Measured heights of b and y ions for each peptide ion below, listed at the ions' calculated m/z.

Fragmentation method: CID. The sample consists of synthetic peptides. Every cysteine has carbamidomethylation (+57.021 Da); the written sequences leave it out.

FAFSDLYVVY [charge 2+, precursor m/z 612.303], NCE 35
182.081,20 [y1]
219.113,1 [b2]
281.150,29 [y2]
366.181,2 [b3]
380.218,12 [y3]
453.213,1 [b4]
543.281,22 [y4]
568.240,14 [b5]
656.365,5 [y5]
681.324,26 [b6]
771.392,1 [y6]
844.388,28 [b7]
858.424,2 [y7]
943.456,51 [b8]
1005.493,1 [y8]
1042.524,100 [b9]
1076.530,1 [y9]

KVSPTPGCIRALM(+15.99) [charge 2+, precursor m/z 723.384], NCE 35
228.171,4 [b2]
279.137,5 [y2]
315.203,15 [b3]
334.192,1 [b7 2+]
350.174,1 [y3]
390.199,1 [y6 2+]
412.255,2 [b4]
414.208,1 [b8 2+]
467.236,34 [y8 2+]
470.750,1 [b9 2+]
506.276,6 [y4]
513.303,14 [b5]
517.760,10 [y9 2+]
548.800,4 [b10 2+]
566.286,23 [y10 2+]
584.319,5 [b11 2+]
609.802,53 [y11 2+]
619.360,7 [y5]
640.861,27 [b12 2+]
659.336,21 [y12 2+]
667.377,3 [b7]
779.390,6 [y6]
827.408,3 [b8]
836.412,9 [y7]
933.464,100 [y8]
940.492,4 [b9]
1034.512,13 [y9]
1096.593,2 [b10]
1131.565,74 [y10]
1167.630,1 [b11]
1218.597,52 [y11]
1280.714,4 [b12]
1317.665,10 [y12]

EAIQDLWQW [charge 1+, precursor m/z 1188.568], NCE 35
333.156,1 [y2]
442.230,2 [b4]
519.235,8 [y3]
557.257,9 [b5]
632.319,3 [y4]
670.341,28 [b6]
747.346,5 [y5]
856.420,89 [b7]
875.405,15 [y6]
984.479,100 [b8]
988.489,9 [y7]
1059.526,1 [y8]

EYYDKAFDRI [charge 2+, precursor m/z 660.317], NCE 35
288.203,32 [y2]
293.113,5 [b2]
311.171,3 [y5 2+]
350.153,1 [b5 2+]
375.219,27 [y6 2+]
403.230,18 [y3]
432.732,3 [y7 2+]
514.264,44 [y8 2+]
516.719,4 [b8 2+]
550.298,47 [y4]
571.203,8 [b4]
594.770,100 [b9 2+]
595.796,69 [y9 2+]
621.336,78 [y5]
699.298,1 [b5]
749.430,42 [y6]
770.336,12 [b6]
864.457,31 [y7]
1027.521,15 [y8]
1032.431,14 [b8]

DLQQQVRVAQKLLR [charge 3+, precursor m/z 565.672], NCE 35
175.119,2 [y1]
201.147,14 [y3 2+]
229.118,7 [b2]
265.195,1 [y4 2+]
288.203,3 [y2]
329.224,1 [y5 2+]
357.177,4 [b3]
364.742,2 [y6 2+]
401.287,7 [y3]
414.277,2 [y7 2+]
434.735,6 [b7 2+]
484.270,65 [b8 2+]
529.382,9 [y4]
541.861,16 [y9 2+]
583.817,3 [b10 2+]
605.891,21 [y10 2+]
613.294,5 [b5]
647.865,3 [b11 2+]
657.441,11 [y5]
669.920,54 [y11 2+]
704.407,5 [b12 2+]
712.362,4 [b6]
728.478,6 [y6]
733.949,100 [y12 2+]
760.949,3 [b13 2+]
790.491,1 [y13 2+]
827.546,3 [y7]
868.464,2 [b7]
967.532,1 [b8]
983.647,1 [y8]
1038.569,2 [b9]
1082.716,1 [y9]
1166.628,1 [b10]
1294.723,1 [b11]
1407.807,1 [b12]

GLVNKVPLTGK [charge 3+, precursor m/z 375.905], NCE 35
147.113,1 [y1]
153.095,1 [y3 2+]
171.113,10 [b2]
204.134,1 [y2]
256.663,1 [b5 2+]
258.163,57 [y5 2+]
270.181,3 [b3]
305.182,7 [y3]
306.197,55 [b6 2+]
354.724,9 [b7 2+]
371.745,1 [y7 2+]
384.224,1 [b4]
411.266,4 [b8 2+]
418.266,4 [y4]
428.766,18 [y8 2+]
461.790,2 [b9 2+]
478.300,100 [y9 2+]
490.300,1 [b10 2+]
512.319,9 [b5]
515.319,67 [y5]
611.388,19 [b6]
614.387,1 [y6]
742.482,1 [y7]
821.524,1 [b8]

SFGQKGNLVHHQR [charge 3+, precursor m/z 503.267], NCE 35
152.092,1 [y2 2+]
175.119,2 [y1]
220.622,3 [y3 2+]
235.108,11 [b2]
289.151,31 [y4 2+]
292.129,3 [b3]
303.156,9 [b6 2+]
303.178,9 [y2]
338.686,4 [y5 2+]
360.177,1 [b7 2+]
395.228,3 [y6 2+]
416.719,5 [b8 2+]
420.188,9 [b4]
440.236,41 [y3]
452.249,8 [y7 2+]
466.253,7 [b9 2+]
480.760,37 [y8 2+]
534.783,13 [b10 2+]
544.807,19 [y9 2+]
548.283,2 [b5]
577.295,56 [y4]
603.312,5 [b11 2+]
605.304,1 [b6]
608.837,5 [y10 2+]
637.347,100 [y11 2+]
667.342,3 [b12 2+]
676.364,10 [y5]
719.347,10 [b7]
789.448,1 [y6]
832.431,20 [b8]
903.491,1 [y7]
931.500,13 [b9]
960.512,1 [y8]
1068.558,2 [b10]
1088.607,1 [y9]

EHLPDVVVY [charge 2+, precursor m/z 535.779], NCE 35
182.081,25 [y1]
239.126,1 [b4 2+]
267.109,1 [b2]
281.150,34 [y2]
346.174,1 [b6 2+]
380.193,7 [b3]
380.218,7 [y3]
395.708,12 [b7 2+]
445.243,100 [b8 2+]
471.258,1 [y8 2+]
477.246,2 [b4]
479.286,8 [y4]
592.273,1 [b5]
594.313,1 [y5]
691.341,8 [b6]
691.366,8 [y6]
790.409,77 [b7]
804.450,1 [y7]
889.478,49 [b8]
941.509,1 [y8]